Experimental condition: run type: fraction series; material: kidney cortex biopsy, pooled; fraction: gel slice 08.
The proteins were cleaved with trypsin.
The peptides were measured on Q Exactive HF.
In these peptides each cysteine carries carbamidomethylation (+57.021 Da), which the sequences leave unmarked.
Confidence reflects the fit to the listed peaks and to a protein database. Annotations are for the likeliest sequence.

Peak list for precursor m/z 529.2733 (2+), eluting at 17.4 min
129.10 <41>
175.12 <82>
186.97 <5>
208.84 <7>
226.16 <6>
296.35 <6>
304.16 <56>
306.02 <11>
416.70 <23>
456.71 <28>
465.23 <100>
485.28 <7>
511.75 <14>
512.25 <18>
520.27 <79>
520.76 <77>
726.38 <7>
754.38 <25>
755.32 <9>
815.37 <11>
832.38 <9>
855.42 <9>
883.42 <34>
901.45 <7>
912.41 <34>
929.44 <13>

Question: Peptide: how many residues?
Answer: Length: 9 residues.

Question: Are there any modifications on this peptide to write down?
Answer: Nope.

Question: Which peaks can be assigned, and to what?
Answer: 175.12 = y1, 304.16 = y2, 832.38 = y7, 416.70 = y7++, 929.44 = y8, 465.23 = y8++, 226.16 = b2, 754.38 = b7, 883.42 = b8, 815.37 = y7-NH3, 912.41 = y8-NH3, 456.71 = y8-NH3++, 726.38 = a7, 855.42 = a8, 520.27 = p-H2O++, 520.76 = p-NH3++

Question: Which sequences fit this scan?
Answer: KPGGEREER
ID confidence: 98%